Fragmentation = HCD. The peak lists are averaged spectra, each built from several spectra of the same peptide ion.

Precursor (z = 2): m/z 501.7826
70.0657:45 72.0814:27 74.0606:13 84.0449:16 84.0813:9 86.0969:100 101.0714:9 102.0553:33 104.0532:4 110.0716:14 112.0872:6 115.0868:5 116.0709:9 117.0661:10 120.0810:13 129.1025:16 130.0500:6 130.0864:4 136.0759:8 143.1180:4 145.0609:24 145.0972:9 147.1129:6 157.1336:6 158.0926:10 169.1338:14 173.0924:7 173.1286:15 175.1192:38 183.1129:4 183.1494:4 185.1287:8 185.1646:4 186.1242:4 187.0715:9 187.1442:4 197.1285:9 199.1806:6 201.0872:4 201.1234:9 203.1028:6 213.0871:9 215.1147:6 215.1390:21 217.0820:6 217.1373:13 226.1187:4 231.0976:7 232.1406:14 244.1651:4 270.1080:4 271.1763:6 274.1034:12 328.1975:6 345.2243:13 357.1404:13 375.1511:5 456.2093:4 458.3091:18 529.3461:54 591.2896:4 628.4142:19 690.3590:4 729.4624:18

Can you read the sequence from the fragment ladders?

The 2+ precursor ion, m/z 501.7826, has neutral mass 1001.551 Da.

y fragments, read from the C-terminus, starting with one water and one proton (19.018):
y1 175.1192: +156.1014 = R
y2 232.1406: +57.0214 = G
y3 345.2243: +113.0837 = L/I
y4 458.3091: +113.0848 = L/I
y5 529.3461: +71.0370 = A
y6 628.4142: +99.0681 = V
y7 729.4624: +101.0482 = T
End of the y ladder to MH+: 273.10 = a gap consistent with S + W

b ions in order from the N-terminus, measured from a proton (1.007):
b2 145.0609: +144.0536 = a gap consistent with G + S
b3 274.1034: +129.0425 = E
b4 375.1511: +101.0477 = T

Together the steps give [144.0536]ETVALLGR, with each open stretch written as its mass. Read L as L or I.

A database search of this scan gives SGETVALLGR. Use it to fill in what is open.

Gap 144.0536 -> SG (144.053)
The whole peptide comes to 1001.551 Da, against 1001.551 measured.

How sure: 99%
Matched peaks: y1 (175.1192); y2 (232.1406); y3 (345.2243); y4 (458.3091); y5 (529.3461); y6 (628.4142); y7 (729.4624); b2 (145.0609); b3 (274.1034); b4 (375.1511); y1-17 (158.0926); y2-17 (215.1147); y3-17 (328.1975); b4-18 (357.1404); b5-18 (456.2093); a2 (117.0661); AL-28 internal (157.1336); TV-28 internal (173.1286); TV-18 internal (183.1129); AL internal (185.1287); GE internal (187.0715); TV internal (201.1234); ET-28 internal (203.1028); ET-18 internal (213.0871); ET internal (231.0976); immonium V (72.0814); immonium T (74.0606); immonium E-18 (84.0449); immonium L/I (86.0969); immonium E (102.0553); immonium R-17 (112.0872)